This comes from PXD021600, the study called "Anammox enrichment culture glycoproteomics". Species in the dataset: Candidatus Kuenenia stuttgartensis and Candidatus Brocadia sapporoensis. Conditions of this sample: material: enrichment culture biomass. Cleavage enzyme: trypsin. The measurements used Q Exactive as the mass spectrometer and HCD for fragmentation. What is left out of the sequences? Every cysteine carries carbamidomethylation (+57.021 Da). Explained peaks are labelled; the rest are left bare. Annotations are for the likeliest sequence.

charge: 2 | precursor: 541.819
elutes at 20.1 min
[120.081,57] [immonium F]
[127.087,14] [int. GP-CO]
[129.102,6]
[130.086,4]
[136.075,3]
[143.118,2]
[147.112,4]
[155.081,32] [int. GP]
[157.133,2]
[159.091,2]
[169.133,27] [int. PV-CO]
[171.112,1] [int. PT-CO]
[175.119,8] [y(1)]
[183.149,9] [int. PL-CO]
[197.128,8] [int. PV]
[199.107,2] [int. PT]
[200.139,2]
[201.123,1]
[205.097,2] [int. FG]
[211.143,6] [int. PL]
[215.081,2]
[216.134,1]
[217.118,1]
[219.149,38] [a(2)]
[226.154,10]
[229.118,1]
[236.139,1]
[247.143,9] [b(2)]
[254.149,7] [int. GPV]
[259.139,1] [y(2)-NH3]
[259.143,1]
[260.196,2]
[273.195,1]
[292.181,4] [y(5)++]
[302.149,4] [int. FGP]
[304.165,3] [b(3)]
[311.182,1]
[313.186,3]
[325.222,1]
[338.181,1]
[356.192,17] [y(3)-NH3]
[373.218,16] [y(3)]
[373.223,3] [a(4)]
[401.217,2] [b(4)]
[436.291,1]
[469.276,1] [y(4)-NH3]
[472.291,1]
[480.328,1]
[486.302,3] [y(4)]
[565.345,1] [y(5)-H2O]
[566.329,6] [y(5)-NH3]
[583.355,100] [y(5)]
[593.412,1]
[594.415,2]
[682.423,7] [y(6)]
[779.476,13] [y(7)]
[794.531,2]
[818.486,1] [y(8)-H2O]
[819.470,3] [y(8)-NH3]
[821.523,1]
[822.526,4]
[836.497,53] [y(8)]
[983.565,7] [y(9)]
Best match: VFGPVPLPTR (confidence 99%)
Elemental formula: C52H83N13O12
Intensity explained: 88%
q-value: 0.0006
Order taken from the database: P8-T9